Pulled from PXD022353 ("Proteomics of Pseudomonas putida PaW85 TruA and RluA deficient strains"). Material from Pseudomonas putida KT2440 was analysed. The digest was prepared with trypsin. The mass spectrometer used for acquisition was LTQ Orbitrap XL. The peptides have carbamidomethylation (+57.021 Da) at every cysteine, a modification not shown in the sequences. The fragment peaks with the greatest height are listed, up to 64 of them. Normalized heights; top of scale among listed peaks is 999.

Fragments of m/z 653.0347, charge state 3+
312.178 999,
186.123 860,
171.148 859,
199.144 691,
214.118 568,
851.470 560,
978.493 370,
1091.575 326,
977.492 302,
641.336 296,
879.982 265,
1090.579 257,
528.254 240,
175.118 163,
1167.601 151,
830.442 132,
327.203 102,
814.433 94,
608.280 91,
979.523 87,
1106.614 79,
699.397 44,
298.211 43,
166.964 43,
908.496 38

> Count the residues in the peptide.
17 amino acid residues.

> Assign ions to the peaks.
175.118 [y1 +R] | 312.178 [y2 +H] | 528.254 [y4 +TD] | 641.336 [y5 +I] | 851.470 [y7 +PL] | 979.523 [y8 +Q] | 1167.601 [y10 +ST] | 830.442 [y14^2] | 879.982 [y15^2 +V] | 199.144 [b2 +VV] | 298.211 [b3 +V] | 1106.614 [b10] | 171.148 [a2]

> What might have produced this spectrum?
VVVLELHSTQPLITDHR
How sure: very high, 99%